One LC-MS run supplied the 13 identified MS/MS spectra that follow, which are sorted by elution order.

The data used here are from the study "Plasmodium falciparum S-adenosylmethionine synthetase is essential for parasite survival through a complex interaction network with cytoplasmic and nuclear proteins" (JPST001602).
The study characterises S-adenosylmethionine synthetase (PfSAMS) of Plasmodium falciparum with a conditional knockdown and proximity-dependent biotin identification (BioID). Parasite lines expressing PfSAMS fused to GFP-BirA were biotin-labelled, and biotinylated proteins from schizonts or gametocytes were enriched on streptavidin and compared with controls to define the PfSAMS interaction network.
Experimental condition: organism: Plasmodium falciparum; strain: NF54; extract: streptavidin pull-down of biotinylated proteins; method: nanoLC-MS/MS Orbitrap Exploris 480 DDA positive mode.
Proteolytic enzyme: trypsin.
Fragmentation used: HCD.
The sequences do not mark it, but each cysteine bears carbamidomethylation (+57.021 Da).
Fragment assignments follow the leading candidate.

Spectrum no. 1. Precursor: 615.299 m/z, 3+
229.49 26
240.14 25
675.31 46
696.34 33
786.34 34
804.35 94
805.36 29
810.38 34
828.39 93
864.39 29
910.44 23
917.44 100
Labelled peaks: {"675.31": "y6", "804.35": "y7 +E", "917.44": "y8 +I", "828.39": "b7", "786.34": "y7-H2O", "696.34": "b6-H2O", "810.38": "b7-H2O", "910.44": "b8-NH3"}
Candidates, best first: {"ENIKDNNVIENNANDK": "90%"}
Modified residues: none | Chemical formula: C74H122N24O31 | Bond coverage: 4 of 15 | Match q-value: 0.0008

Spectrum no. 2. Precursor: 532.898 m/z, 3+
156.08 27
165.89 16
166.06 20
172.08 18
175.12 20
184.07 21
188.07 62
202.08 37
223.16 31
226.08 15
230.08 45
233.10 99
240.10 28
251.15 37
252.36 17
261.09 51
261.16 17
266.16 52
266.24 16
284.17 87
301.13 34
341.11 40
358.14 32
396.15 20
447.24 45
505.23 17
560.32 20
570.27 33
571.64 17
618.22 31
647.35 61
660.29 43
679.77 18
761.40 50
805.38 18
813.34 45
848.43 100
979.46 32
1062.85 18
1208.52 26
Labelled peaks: {"284.17": "y2 +HK", "447.24": "y3 +Y", "560.32": "y4 +L", "647.35": "y5 +S", "761.40": "y6 +N", "848.43": "y7 +S", "979.46": "y8 +M", "1208.52": "y10 +ND", "261.09": "b2 +ME", "618.22": "b5 +QND", "266.16": "y2-H2O", "660.29": "y11-NH3++", "233.10": "a2", "184.07": "internal SN-H2O", "202.08": "internal SN", "230.08": "internal ND", "358.14": "internal QND"}
Candidates, best first: {"MEQNDMSNSLYHK": "99%"}
Modified residues: none | Chemical formula: C65H101N19O24S2 | Bond coverage: 9 of 12 | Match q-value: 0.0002

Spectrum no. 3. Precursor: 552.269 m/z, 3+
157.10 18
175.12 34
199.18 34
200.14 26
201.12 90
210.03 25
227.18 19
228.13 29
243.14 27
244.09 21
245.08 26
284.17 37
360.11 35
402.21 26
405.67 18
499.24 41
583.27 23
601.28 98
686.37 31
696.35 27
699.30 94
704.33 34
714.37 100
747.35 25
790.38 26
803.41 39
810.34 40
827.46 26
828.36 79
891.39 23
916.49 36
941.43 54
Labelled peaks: {"699.30": "y6", "828.36": "y7 +E", "941.43": "y8 +I", "601.28": "b5", "714.37": "b6 +I", "827.46": "b7 +I", "810.34": "y7-H2O", "405.67": "y7-H2O++", "583.27": "b5-H2O", "696.35": "b6-H2O", "686.37": "a6", "199.18": "internal LI-CO", "227.18": "internal LI", "243.14": "internal EL", "245.08": "internal DE", "360.11": "internal DDE"}
Candidates, best first: {"KDDELIIEGEHNDK": "90%"}
Modified residues: none | Chemical formula: C69H111N19O28 | Bond coverage: 4 of 13 | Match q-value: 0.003

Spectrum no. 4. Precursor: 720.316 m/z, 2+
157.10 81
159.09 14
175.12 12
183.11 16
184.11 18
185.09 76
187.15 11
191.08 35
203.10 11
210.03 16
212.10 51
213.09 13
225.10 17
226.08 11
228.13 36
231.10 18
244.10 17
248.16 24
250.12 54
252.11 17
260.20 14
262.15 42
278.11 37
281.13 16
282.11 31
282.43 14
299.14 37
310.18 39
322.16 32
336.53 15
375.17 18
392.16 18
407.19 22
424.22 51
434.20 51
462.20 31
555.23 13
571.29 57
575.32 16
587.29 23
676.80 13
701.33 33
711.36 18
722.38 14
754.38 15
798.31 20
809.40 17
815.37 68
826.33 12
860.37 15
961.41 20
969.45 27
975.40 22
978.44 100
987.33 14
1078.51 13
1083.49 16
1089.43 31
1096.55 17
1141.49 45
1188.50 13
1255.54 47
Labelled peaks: {"310.18": "y2 +YK", "424.22": "y3 +N", "587.29": "y4 +Y", "701.33": "y5 +N", "815.37": "y6 +N", "978.44": "y7 +Y", "1141.49": "y8 +Y", "1255.54": "y9 +N", "676.80": "y10++ +P", "185.09": "b2 +SP", "299.14": "b3 +N", "462.20": "b4 +Y", "407.19": "y3-NH3", "961.41": "y7-NH3", "281.13": "b3-H2O", "282.11": "b3-NH3", "157.10": "a2", "434.20": "a4", "184.11": "internal PN-CO", "212.10": "internal PN", "250.12": "internal NY-CO", "278.11": "internal NY", "375.17": "internal PNY", "392.16": "internal YNN"}
Candidates, best first: {"SPNYYNNYNYK": "99%"}
Modified residues: none | Chemical formula: C66H86N16O21 | Bond coverage: 9 of 10 | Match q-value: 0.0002
Likely co-fragmented peptide: LNENCSFNNVTK (2+, m/z 720.33): b2 228.13, y2 248.16, y5 575.32, y6 722.38, y8 969.45, y9 1083.49

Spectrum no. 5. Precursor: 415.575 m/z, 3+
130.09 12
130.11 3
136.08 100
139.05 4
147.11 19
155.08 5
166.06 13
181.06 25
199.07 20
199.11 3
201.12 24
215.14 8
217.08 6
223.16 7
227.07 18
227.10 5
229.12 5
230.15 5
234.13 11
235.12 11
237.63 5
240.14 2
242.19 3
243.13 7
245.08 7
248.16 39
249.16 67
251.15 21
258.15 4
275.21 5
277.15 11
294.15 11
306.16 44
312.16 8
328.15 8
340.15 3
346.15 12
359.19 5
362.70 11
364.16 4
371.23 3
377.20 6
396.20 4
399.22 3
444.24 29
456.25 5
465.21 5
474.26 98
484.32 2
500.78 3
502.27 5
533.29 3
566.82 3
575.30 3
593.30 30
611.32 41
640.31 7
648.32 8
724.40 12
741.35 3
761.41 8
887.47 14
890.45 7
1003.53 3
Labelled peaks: {"147.11": "y1 +K", "275.21": "y2 +K", "533.29": "y4 +EE", "648.32": "y5 +D", "761.41": "y6 +I", "890.45": "y7 +E", "1003.53": "y8 +L", "502.27": "y8++", "242.19": "b2 +LK", "484.32": "b4 +LE", "130.09": "y1-NH3", "258.15": "y4-H2O++"}
Candidates, best first: {"LKLEIDEEKK": "90%"}
Modified residues: none | Chemical formula: C55H97N13O19 | Bond coverage: 7 of 9 | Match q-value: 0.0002
Likely co-fragmented peptide: EDIYIHPETK (3+, m/z 415.54): b2 245.08, y2 248.16, y3 377.20, y4 474.26, y5 611.32, y6 724.40, y7 887.47

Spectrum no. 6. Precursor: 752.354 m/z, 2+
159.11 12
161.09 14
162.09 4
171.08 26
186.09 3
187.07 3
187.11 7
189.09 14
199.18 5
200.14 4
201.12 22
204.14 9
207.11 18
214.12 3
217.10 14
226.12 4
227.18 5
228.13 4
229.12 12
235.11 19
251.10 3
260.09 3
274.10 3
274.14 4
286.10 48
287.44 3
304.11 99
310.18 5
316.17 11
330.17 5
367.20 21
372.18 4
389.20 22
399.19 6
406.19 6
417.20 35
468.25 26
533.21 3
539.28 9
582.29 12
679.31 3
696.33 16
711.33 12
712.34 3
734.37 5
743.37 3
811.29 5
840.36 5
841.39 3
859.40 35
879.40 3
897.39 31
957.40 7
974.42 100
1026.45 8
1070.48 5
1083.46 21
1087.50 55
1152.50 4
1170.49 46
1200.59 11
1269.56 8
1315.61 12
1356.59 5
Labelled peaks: {"310.18": "y2 +YK", "367.20": "y3 +G", "468.25": "y4 +T", "582.29": "y5 +N", "696.33": "y6 +N", "859.40": "y7 +Y", "974.42": "y8 +D", "1087.50": "y9 +I", "1200.59": "y10 +L", "1315.61": "y11 +D", "189.09": "b2 +ST", "304.11": "b3 +D", "417.20": "b4 +L", "679.31": "y6-NH3", "841.39": "y7-H2O", "957.40": "y8-NH3", "1070.48": "y9-NH3", "171.08": "b2-H2O", "286.10": "b3-H2O", "399.19": "b4-H2O", "161.09": "a2", "389.20": "a4", "199.18": "internal LI-CO", "201.12": "internal DL-CO", "227.18": "internal LI", "229.12": "internal DL", "330.17": "internal TDL"}
Candidates, best first: {"STDLIDYNNTGYK": "99%"}
Modified residues: none | Chemical formula: C65H98N16O25 | Bond coverage: 10 of 12 | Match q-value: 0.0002
Likely co-fragmented peptide: FSVSGEGEGDATYGK (2+, m/z 752.34): y2 204.14, b2 235.11, y5 539.28, y7 711.33, y9 897.39, y11 1083.46, y12 1170.49, y13 1269.56, y14 1356.59

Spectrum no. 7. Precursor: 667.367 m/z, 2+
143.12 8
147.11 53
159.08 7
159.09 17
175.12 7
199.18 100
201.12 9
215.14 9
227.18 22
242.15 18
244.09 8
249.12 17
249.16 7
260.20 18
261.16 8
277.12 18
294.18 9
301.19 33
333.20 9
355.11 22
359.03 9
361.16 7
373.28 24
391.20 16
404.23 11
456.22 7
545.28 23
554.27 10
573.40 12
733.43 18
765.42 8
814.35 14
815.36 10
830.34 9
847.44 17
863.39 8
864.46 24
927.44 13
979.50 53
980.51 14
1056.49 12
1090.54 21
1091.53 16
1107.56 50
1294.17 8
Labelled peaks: {"147.11": "y1 +K", "260.20": "y2 +L", "373.28": "y3 +L", "573.40": "y5 +SI", "733.43": "y6 +C", "864.46": "y7 +M", "979.50": "y8 +D", "1107.56": "y9 +Q", "227.18": "b2 +LL", "847.44": "y7-NH3", "545.28": "y9-H2O++", "199.18": "a2", "201.12": "internal SI", "242.15": "internal LQ", "244.09": "internal QD", "361.16": "internal CSI"}
Candidates, best first: {"LLQDMCSILLK": "99%"}
Modified residues: only the fixed ones | Chemical formula: C58H104N14O17S2 | Bond coverage: 8 of 10 | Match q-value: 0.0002

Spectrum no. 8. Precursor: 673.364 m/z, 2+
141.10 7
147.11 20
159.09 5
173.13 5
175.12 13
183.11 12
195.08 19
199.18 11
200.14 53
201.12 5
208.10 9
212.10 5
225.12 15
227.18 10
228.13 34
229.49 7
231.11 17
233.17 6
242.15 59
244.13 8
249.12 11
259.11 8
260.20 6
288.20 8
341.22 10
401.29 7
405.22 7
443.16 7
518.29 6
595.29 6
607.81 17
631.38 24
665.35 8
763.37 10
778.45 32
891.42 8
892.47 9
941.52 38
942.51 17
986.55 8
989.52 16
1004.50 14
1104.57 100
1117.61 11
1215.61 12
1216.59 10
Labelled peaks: {"175.12": "y1 +R", "288.20": "y2 +L", "401.29": "y3 +I", "631.38": "y5 +TE", "778.45": "y6 +F", "941.52": "y7 +Y", "1104.57": "y8 +Y", "242.15": "b2 +IQ", "405.22": "b3 +Y", "1215.61": "y9-NH3", "607.81": "y9-H2O++", "225.12": "b2-NH3", "199.18": "internal IL-CO", "227.18": "internal IL", "231.11": "internal FT-H2O", "249.12": "internal FT"}
Candidates, best first: {"IQYYFTEILR": "99%"}
Modified residues: none | Chemical formula: C65H96N14O17 | Bond coverage: 7 of 9 | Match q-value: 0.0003

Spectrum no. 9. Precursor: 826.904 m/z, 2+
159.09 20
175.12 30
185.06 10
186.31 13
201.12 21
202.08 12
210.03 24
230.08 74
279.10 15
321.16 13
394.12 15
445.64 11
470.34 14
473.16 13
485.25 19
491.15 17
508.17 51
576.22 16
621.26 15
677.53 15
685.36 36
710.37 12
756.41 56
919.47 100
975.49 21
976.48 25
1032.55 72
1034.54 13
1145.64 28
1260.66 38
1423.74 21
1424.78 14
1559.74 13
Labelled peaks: {"175.12": "y1 +R", "485.25": "y3 +FY", "685.36": "y5 +SI", "756.41": "y6 +A", "919.47": "y7 +Y", "1032.55": "y8 +L", "1145.64": "y9 +L", "1260.66": "y10 +D", "1423.74": "y11 +Y", "230.08": "b2 +ND", "508.17": "b4 +YD", "621.26": "b5 +L", "202.08": "a2", "201.12": "internal SI", "279.10": "internal DY", "394.12": "internal DYD"}
Candidates, best first: {"NDYDLLYASIFYR": "99%"}
Modified residues: none | Chemical formula: C78H109N17O23 | Bond coverage: 9 of 12 | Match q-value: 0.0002

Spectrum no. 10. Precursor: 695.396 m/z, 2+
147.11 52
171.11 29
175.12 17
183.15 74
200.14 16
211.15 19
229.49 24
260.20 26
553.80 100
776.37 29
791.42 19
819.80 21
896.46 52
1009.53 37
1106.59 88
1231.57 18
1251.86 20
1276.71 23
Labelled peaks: {"147.11": "y1 +K", "260.20": "y2 +L", "896.46": "y7", "1009.53": "y8 +L", "1106.59": "y9 +P", "553.80": "y9++", "1276.71": "y11 +GL", "171.11": "b2 +IG", "183.15": "internal LP-CO", "211.15": "internal LP", "776.37": "internal PLECYL"}
Candidates, best first: {"IGLPLECYLALK": "99%"}
Modified residues: only the fixed ones | Chemical formula: C65H108N14O17S | Bond coverage: 7 of 11 | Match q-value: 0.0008

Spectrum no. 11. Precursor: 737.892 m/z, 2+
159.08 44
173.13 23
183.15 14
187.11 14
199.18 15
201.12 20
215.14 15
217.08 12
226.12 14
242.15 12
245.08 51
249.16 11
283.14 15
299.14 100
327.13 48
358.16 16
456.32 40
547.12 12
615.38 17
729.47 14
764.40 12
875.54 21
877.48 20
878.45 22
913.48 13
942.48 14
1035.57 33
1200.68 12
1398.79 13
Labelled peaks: {"615.38": "y5", "875.54": "y7 +FI", "1035.57": "y8 +C", "327.13": "b2 +YY", "299.14": "a2"}
Candidates, best first: {"YYLCFINQLIK": "90%"}
Modified residues: only the fixed ones | Chemical formula: C71H107N15O17S | Bond coverage: 4 of 10 | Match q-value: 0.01

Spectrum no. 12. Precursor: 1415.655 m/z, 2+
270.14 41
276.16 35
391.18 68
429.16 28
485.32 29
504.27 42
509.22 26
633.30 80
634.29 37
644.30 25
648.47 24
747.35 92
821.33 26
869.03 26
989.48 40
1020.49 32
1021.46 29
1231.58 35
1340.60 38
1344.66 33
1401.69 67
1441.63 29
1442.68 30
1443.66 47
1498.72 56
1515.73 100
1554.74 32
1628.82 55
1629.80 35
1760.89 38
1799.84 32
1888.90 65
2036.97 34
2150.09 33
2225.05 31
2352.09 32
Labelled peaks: {"276.16": "y2 +EK", "391.18": "y3 +D", "504.27": "y4 +L", "633.30": "y5 +E", "747.35": "y6 +N", "989.48": "y8 +EI", "1231.58": "y10 +QN", "1344.66": "y11 +L", "1401.69": "y12 +G", "1515.73": "y13 +N", "1628.82": "y14 +I", "1888.90": "y16 +EM", "1498.72": "y13-NH3", "270.14": "b3-H2O"}
Candidates, best first: {"ISSMGMSTFEMINGLQNEINELDEK": "99%"}
Modified residues: none | Chemical formula: C118H192N30O44S3 | Bond coverage: 12 of 24 | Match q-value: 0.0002

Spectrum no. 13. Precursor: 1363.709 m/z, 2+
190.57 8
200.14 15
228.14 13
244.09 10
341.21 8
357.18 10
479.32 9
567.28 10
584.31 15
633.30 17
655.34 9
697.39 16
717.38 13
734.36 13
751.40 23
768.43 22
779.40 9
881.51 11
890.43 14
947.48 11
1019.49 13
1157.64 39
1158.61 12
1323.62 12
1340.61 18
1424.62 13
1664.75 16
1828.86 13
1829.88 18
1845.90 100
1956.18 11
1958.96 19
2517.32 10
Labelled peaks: {"717.38": "y6", "947.48": "y8 +MV", "1157.64": "y10 +PI", "1845.90": "y16", "1958.96": "y17 +L", "228.14": "b2 +NI", "341.21": "b3 +L", "584.31": "b5 +NE", "697.39": "b6 +L", "768.43": "b7 +A", "881.51": "b8 +L", "1828.86": "y16-NH3", "567.28": "b5-NH3", "751.40": "b7-NH3", "200.14": "a2", "244.09": "internal NE", "357.18": "internal LNE"}
Candidates, best first: {"NILNELALPNSENFPIMVLNEDVK": "90%"}
Modified residues: none | Chemical formula: C121H196N30O39S | Bond coverage: 9 of 23 | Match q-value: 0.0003